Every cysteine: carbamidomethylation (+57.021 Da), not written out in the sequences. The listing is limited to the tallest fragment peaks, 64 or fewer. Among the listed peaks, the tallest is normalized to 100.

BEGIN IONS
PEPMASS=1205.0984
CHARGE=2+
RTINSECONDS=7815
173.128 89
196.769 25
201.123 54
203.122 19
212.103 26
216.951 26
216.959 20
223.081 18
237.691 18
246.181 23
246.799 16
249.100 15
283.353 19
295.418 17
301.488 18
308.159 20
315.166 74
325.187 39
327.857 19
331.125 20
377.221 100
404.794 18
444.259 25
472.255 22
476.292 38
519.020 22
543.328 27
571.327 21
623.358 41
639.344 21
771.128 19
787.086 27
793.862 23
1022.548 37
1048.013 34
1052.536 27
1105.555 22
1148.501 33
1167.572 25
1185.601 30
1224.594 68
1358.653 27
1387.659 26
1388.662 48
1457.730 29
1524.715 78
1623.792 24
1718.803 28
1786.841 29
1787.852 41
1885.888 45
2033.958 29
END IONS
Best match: SINPLGGFVHYGDVTNDFVMVK (near certain, 99%)
Modified residues: none
Chemical formula: C110H165N27O32S
Calculated monoisotopic mass: 2408.1835 Da
Error: -0.5 ppm
Bonds covered: 13 of 21
Species: Dicentrarchus labrax
Precursor neutral mass: 2408.182 Da
Order not fixed by the main ion series: S1-I2, P4-G7, V14-D17, V21-K22
Fragment matches:
- 246.181: y2 +VK
- 377.221: y3 +M
- 476.292: y4 +V
- 623.358: y5 +F
- 1052.536: y9
- 1167.572: y10 +D
- 1224.594: y11 +G
- 1387.659: y12 +Y
- 1524.715: y13 +H
- 1623.792: y14 +V
- 1048.013: y19++
- 201.123: b2 +SI
- 315.166: b3 +N
- 639.344: b7
- 1022.548: b10 +FVH
- 1185.601: b11 +Y
- 1786.841: b17
- 173.128: a2
- 212.103: int(NP)
- 325.187: int(INP)
- 331.125: int(TND)
- 472.255: int(PLGGF)
- 571.327: int(PLGGFV)
- 1787.852: b17 iso1

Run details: Sample: Dicentrarchus labrax. Sample conditions: material: liver; time: 85 days of feeding. Peptides were produced with trypsin as the protease. For these measurements the instrument was Q Exactive.